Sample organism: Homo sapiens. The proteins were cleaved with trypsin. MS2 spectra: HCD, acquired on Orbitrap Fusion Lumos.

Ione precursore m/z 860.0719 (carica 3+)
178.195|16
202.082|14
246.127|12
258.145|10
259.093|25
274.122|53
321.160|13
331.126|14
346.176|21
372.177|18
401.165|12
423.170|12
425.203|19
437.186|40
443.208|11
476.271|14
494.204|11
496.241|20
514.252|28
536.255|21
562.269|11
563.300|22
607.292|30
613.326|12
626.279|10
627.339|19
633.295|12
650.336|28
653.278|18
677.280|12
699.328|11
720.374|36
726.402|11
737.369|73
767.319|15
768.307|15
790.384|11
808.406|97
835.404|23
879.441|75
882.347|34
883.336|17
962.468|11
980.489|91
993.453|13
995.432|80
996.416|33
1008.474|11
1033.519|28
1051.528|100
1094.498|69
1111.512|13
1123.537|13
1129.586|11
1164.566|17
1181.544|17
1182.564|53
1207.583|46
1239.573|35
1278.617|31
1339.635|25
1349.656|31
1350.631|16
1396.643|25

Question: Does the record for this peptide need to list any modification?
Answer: Yes, the peptide is modified: carbamidomethylation on C2.

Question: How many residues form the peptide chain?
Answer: A total of 23 residues.

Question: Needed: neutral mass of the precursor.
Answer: 2577.194 Da. Working: subtract the proton mass 1.00728 from the m/z, then multiply by 3.

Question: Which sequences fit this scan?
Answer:
* LC(+57.02)YVALDFEQEMATVASSSSLEK (near certain, 99%)

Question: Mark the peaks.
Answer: 476.271 [y4], 563.300 [y5], 650.336 [y6], 737.369 [y7], 808.406 [y8], 1339.635 [y13], 274.122 [b2], 437.186 [b3], 536.255 [b4], 607.292 [b5], 720.374 [b6], 835.404 [b7], 1111.512 [b9], 1239.573 [b10], 258.145 [y2-18], 246.127 [a2], 423.170 [internal C(+57.02)YV], 494.204 [internal C(+57.02)YVA]

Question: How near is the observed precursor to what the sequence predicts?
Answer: Since the calculated m/z is 860.0732, the error works out to -1.5 ppm.